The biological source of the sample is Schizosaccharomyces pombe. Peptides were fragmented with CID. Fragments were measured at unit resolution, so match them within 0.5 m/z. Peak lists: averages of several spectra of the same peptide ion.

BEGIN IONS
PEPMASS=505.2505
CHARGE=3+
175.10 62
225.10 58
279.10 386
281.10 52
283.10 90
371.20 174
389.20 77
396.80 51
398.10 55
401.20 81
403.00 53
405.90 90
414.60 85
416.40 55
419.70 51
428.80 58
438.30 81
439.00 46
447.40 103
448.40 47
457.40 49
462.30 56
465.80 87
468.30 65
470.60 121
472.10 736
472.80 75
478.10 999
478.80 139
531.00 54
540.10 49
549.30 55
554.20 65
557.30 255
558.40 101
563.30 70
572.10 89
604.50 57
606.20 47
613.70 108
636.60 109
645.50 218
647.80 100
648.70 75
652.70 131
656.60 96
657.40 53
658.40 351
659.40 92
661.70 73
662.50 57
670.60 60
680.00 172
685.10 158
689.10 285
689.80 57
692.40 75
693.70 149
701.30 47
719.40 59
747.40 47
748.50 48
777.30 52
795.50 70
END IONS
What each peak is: y1 at 175.10, b2 at 225.10, y4^2 at 279.10, y3 at 371.20, b7^2 at 428.80, b11^3 at 447.40, y4 at 557.30, y4 isotope at 558.40, y9^2 or b9^2 at 572.10, b5 at 606.20, y10^2 at 645.50, y5 at 658.40, y5 isotope at 659.40, y11-H2O^2 at 680.00, y11^2 at 689.10, b6 at 719.40, y6 at 795.50
Interpretation: HSFSM[Oxidation]LHTWPVR
Chance of being right: 99%
Share of listed intensity explained: 34%
Source protein: V-type proton ATPase catalytic subunit A (vma1, P31406)